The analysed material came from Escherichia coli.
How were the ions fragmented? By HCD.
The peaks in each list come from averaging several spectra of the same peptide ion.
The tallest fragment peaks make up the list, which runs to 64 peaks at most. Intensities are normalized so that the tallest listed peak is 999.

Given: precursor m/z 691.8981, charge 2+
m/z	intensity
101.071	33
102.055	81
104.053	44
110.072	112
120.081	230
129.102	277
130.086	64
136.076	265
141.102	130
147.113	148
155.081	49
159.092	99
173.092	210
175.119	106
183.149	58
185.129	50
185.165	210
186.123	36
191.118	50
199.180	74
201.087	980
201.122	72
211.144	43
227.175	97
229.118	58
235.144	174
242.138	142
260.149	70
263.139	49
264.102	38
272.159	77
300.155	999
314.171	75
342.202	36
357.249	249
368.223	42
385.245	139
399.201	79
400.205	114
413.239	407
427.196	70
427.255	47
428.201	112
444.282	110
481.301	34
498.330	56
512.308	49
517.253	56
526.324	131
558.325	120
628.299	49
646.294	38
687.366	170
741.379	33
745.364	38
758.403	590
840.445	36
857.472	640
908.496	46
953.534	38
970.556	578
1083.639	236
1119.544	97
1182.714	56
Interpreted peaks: y1 = 147.113, y3 = 357.249, y4 = 444.282, y5 = 558.325, y6 = 687.366, y7 = 758.403, y8 = 857.472, y9 = 970.556, y10 = 1083.639, y11 = 1182.714, b2 = 201.087, b3 = 300.155, b4 = 413.239, b5 = 526.324, y1-H2O = 129.102, y1-NH3 = 130.086, y4-NH3 = 427.255, y7-NH3 = 741.379, y8-NH3 = 840.445, y9-NH3 = 953.534, a2 = 173.092, a3 = 272.159, a4 = 385.245, a5 = 498.330, int(PI-CO) = 183.149, int(IL-CO) = 199.180, int(EV-CO) = 201.122, int(PI) = 211.144, int(IL) = 227.175, int(EV) = 229.118, int(EVI) = 342.202, E immonium = 102.055
Sequence: AEVILVAENSPIK
How sure: 99%
Mods: none; Theoretical neutral mass: 1381.7817 Da; Backbone bonds with an ion: 10 of 12; Stretches of unproven order: A1-E2, P11-I12